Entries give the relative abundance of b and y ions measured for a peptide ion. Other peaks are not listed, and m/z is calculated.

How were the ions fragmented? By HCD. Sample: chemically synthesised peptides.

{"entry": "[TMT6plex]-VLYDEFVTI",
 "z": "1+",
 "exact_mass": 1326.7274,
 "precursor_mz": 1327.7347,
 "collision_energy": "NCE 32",
 "mz": [233.150, 329.239, 442.323, 605.386, 720.413, 849.456, 996.524, 1095.592, 1196.640],
 "intensity": [3, 61, 61, 30, 100, 93, 96, 48, 12],
 "ion": ["y(2)", "b(1)", "b(2)", "b(3)", "b(4)", "b(5)", "b(6)", "b(7)", "b(8)"]}

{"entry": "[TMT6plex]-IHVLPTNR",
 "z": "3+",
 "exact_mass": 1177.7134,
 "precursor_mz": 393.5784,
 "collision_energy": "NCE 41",
 "mz": [175.119, 240.660, 244.135, 289.162, 343.254, 390.210, 480.313, 487.262, 579.382, 600.346],
 "intensity": [38, 13, 4, 8, 100, 16, 97, 49, 5, 5],
 "ion": ["y(1)", "b(2)++", "y(4)++", "y(2)", "b(1)", "y(3)", "b(2)", "y(4)", "b(3)", "y(5)"]}

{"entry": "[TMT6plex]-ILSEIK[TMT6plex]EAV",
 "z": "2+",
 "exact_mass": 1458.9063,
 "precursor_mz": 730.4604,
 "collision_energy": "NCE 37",
 "mz": [343.254, 456.338, 543.370, 571.881, 636.402, 671.921, 672.413, 675.424, 785.497, 788.508, 917.551, 1004.583, 1117.667],
 "intensity": [100, 56, 16, 32, 77, 41, 63, 35, 25, 23, 10, 35, 58],
 "ion": ["b(1)", "b(2)", "b(3)", "b(6)++", "b(7)++", "b(8)++", "b(4)", "y(4)", "b(5)", "y(5)", "y(6)", "y(7)", "y(8)"]}

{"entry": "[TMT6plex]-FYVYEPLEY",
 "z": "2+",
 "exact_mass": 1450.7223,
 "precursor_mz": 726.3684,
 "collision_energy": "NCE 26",
 "mz": [182.081, 311.124, 377.239, 521.261, 540.302, 639.370, 802.434, 931.476, 1028.529, 1141.613, 1270.656],
 "intensity": [3, 3, 1, 14, 3, 13, 16, 100, 3, 19, 4],
 "ion": ["y(1)", "y(2)", "b(1)", "y(4)", "b(2)", "b(3)", "b(4)", "b(5)", "b(6)", "b(7)", "b(8)"]}

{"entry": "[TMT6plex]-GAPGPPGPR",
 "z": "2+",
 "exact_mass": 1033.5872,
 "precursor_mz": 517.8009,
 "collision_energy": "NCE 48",
 "mz": [175.119, 262.153, 272.172, 287.192, 329.193, 339.190, 358.229, 426.246, 455.282, 512.303, 523.299, 580.320, 609.356, 677.373, 748.410, 763.430],
 "intensity": [14, 2, 6, 25, 2, 1, 41, 6, 4, 100, 8, 5, 3, 17, 2, 5],
 "ion": ["y(1)", "y(5)++", "y(2)", "b(1)", "y(3)", "y(7)++", "b(2)", "y(4)", "b(3)", "b(4)", "y(5)", "y(6)", "b(5)", "y(7)", "y(8)", "b(7)"]}

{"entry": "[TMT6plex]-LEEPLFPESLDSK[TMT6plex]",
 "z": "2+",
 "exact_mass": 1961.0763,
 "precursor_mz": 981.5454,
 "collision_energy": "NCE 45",
 "mz": [343.254, 376.276, 463.308, 472.297, 578.335, 601.339, 691.419, 698.392, 778.451, 811.476, 907.493, 958.545, 1004.546, 1151.615],
 "intensity": [73, 25, 69, 100, 15, 64, 6, 40, 11, 22, 3, 5, 18, 3],
 "ion": ["b(1)", "y(1)", "y(2)", "b(2)", "y(3)", "b(3)", "y(4)", "b(4)", "y(5)", "b(5)", "y(6)", "b(6)", "y(7)", "y(8)"]}

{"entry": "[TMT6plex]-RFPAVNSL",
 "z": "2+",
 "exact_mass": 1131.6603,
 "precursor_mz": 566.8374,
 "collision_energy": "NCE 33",
 "mz": [132.102, 219.134, 333.177, 351.218, 386.271, 400.753, 457.774, 501.290, 600.335, 701.430, 800.498, 914.541],
 "intensity": [16, 56, 17, 28, 19, 21, 100, 81, 17, 15, 30, 21],
 "ion": ["y(1)", "y(2)", "y(3)", "b(4)++", "b(1)", "b(5)++", "b(6)++", "b(7)++", "y(6)", "b(4)", "b(5)", "b(6)"]}

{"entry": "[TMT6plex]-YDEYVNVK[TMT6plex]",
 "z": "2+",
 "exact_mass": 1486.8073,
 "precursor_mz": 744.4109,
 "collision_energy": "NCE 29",
 "mz": [376.276, 393.234, 475.344, 508.260, 589.387, 637.303, 688.456, 800.366, 851.519, 899.435, 980.561, 1013.478, 1095.588, 1112.546],
 "intensity": [62, 41, 18, 100, 34, 55, 15, 38, 61, 16, 74, 20, 36, 51],
 "ion": ["y(1)", "b(1)", "y(2)", "b(2)", "y(3)", "b(3)", "y(4)", "b(4)", "y(5)", "b(5)", "y(6)", "b(6)", "y(7)", "b(7)"]}

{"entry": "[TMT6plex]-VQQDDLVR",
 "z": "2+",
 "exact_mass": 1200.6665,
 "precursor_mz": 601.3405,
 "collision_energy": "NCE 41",
 "mz": [175.119, 274.187, 329.239, 387.271, 457.297, 502.298, 585.356, 617.325, 700.383, 745.384, 815.410, 873.442, 928.494],
 "intensity": [100, 10, 40, 79, 29, 44, 9, 5, 19, 5, 77, 9, 14],
 "ion": ["y(1)", "y(2)", "b(1)", "y(3)", "b(2)", "y(4)", "b(3)", "y(5)", "b(4)", "y(6)", "b(5)", "y(7)", "b(6)"]}

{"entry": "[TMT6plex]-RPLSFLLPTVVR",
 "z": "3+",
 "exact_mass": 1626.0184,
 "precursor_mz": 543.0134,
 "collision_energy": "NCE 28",
 "mz": [175.119, 193.639, 274.187, 286.182, 342.224, 342.724, 373.256, 415.758, 472.300, 472.800, 474.303, 528.842, 571.356, 627.892, 677.426, 684.440, 726.961, 797.524, 943.593, 944.593, 1056.677],
 "intensity": [32, 2, 2, 30, 5, 8, 3, 10, 35, 12, 6, 100, 89, 19, 26, 10, 25, 6, 6, 3, 7],
 "ion": ["y(1)", "b(1)++", "y(2)", "y(5)++", "b(4)++", "y(6)++", "y(3)", "b(5)++", "b(6)++", "y(8)++", "y(4)", "b(7)++", "y(5)", "b(9)++", "b(10)++", "y(6)", "b(11)++", "y(7)", "b(6)", "y(8)", "b(7)"]}

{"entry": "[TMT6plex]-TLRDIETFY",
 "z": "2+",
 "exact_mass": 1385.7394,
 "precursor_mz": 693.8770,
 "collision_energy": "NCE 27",
 "mz": [182.081, 329.150, 331.218, 358.219, 414.761, 430.197, 479.282, 529.806, 600.403, 603.340, 715.430, 828.514, 943.452, 957.557, 1056.536, 1058.604, 1205.673],
 "intensity": [10, 19, 3, 35, 3, 3, 35, 37, 2, 100, 14, 3, 3, 15, 5, 15, 11],
 "ion": ["y(1)", "y(2)", "b(1)", "b(4)++", "b(5)++", "y(3)", "b(6)++", "b(7)++", "b(3)", "b(8)++", "b(4)", "b(5)", "y(7)", "b(6)", "y(8)", "b(7)", "b(8)"]}

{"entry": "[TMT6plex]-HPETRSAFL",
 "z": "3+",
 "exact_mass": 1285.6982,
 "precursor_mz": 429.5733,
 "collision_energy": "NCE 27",
 "mz": [132.102, 184.118, 279.170, 297.166, 367.229, 425.740, 460.745, 469.256, 504.775, 578.309, 593.341, 694.388, 823.431, 920.484],
 "intensity": [32, 10, 9, 8, 89, 3, 77, 4, 57, 100, 5, 20, 10, 6],
 "ion": ["y(1)", "b(1)++", "y(2)", "b(3)++", "b(1)", "b(5)++", "y(8)++", "b(6)++", "b(7)++", "b(8)++", "y(5)", "y(6)", "y(7)", "y(8)"]}

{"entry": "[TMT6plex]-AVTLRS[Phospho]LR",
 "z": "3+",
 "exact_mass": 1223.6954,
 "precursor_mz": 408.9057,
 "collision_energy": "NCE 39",
 "mz": [175.119, 288.203, 301.207, 385.758, 400.276, 501.323, 614.407, 770.509],
 "intensity": [76, 36, 84, 26, 100, 68, 12, 2],
 "ion": ["y(1)", "y(2)", "b(1)", "b(5)++", "b(2)", "b(3)", "b(4)", "b(5)"]}